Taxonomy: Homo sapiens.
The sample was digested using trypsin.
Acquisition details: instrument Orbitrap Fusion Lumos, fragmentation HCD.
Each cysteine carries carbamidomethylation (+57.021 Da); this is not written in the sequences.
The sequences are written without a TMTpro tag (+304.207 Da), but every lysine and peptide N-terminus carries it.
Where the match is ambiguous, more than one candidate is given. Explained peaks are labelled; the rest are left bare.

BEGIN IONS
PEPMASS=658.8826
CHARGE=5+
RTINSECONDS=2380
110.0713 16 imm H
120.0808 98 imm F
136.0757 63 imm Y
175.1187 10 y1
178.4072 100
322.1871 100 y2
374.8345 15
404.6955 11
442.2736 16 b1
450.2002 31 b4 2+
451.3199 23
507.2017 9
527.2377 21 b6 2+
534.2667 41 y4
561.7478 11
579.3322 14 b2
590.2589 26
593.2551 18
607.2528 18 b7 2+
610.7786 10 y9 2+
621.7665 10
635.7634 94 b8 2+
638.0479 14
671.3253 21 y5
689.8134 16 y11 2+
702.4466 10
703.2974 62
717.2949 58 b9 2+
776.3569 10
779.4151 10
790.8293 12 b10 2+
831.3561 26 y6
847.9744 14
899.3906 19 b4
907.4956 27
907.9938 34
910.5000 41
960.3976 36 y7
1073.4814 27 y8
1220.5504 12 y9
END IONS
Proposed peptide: HHCCPGCGYFCTAGTFLECHPDFR
Estimated confidence: 0.99
Other possibilities: nothing close
Mods: only the fixed ones
Formula: C135[13C]7H201N39[15N]2O40S5
Monoisotopic mass: 3289.3734 Da
Cleavages seen: 17 of 23
Taxon: Homo sapiens
Measured neutral mass: 3289.377 Da
Order not fixed by the main ion series: P5-G6, C11-A13, G14-T15, P21-D22